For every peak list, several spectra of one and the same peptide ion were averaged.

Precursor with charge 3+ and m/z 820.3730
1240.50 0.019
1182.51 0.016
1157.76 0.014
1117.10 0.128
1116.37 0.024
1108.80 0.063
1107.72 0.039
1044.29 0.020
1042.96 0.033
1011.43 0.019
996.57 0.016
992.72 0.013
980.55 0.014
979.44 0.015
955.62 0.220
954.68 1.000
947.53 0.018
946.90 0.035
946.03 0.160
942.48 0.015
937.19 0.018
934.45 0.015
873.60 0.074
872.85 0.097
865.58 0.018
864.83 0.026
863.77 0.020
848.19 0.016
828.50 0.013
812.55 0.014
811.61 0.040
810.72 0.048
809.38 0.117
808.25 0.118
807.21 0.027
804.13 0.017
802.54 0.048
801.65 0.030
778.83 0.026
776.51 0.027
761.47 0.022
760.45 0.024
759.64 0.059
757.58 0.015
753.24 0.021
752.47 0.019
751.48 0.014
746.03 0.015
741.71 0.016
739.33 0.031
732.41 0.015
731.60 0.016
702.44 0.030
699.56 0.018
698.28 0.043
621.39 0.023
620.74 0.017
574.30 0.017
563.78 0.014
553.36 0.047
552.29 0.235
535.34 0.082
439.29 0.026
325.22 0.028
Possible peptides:
1. INPNIYINNYNM[Oxidation]NNDNFNNK, almost certain, 99%
Elemental formula: C105H155N31O36S
Intensity explained: 48%
Cleavages seen: 8 of 19
Ions assigned: 954.68 = y15 2+, 552.29 = b5, 872.85 = y14 2+, 535.34 = b5-NH3, 759.64 = y12 2+, 553.36 = b5 M+1, 698.28 = b6-NH3, 1042.96 = b17 2+, 702.44 = y11 2+, 325.22 = b3, 439.29 = b4, 1116.37 = y18 2+

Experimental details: The biological material was derived from Plasmodium falciparum. These are CID spectra. MS2 resolution: low (0.5 m/z tolerance).